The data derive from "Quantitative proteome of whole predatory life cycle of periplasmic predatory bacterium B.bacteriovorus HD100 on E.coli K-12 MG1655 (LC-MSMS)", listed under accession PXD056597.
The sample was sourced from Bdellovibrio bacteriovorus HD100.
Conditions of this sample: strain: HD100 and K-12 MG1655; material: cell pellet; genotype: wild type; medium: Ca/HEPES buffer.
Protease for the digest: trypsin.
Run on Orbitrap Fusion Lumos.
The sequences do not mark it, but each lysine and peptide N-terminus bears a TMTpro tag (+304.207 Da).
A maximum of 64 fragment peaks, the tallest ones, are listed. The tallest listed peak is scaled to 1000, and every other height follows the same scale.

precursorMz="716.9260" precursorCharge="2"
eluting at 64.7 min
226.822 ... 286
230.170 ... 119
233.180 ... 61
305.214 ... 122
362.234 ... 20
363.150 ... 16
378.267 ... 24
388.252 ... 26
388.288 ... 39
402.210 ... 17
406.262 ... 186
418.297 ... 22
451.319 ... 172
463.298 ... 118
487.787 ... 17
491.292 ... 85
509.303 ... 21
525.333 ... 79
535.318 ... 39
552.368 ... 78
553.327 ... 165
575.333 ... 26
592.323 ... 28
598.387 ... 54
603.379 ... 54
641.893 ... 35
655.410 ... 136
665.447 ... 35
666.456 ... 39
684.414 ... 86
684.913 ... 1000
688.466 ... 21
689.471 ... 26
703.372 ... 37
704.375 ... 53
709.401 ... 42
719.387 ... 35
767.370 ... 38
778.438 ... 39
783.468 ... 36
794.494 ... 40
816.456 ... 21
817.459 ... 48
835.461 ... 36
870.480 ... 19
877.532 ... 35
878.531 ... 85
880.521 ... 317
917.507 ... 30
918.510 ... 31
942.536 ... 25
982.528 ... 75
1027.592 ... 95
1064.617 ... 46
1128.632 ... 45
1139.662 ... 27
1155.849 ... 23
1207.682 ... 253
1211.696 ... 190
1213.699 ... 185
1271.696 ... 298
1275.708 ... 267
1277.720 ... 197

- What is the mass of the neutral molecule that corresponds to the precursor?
  1431.837 Da, i.e. (m/z − 1.00728) × 2.

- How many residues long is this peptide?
  Peptide length = 7 residues.

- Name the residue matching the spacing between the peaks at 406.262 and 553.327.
  The residue mass of phenylalanine (F) is 147.068, which matches the gap of 147.065.

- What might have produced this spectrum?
  #1 TFPQGFK [very high]

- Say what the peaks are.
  {"305.214": "cleaved tag", "378.267": "a1", "406.262": "b1", "451.319": "y1", "525.333": "a2", "535.318": "b2-H2O", "553.327": "b2", "598.387": "y2", "655.410": "y3", "778.438": "b4", "783.468": "y4", "817.459": "b5-H2O", "835.461": "b5", "880.521": "y5", "982.528": "b6", "1027.592": "y6"}

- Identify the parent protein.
  Alpha/beta hydrolase (Bd0393, Q6MQR7), residues 181 to 187.

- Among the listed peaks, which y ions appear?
  y1, y2, y3, y4, y5 and y6.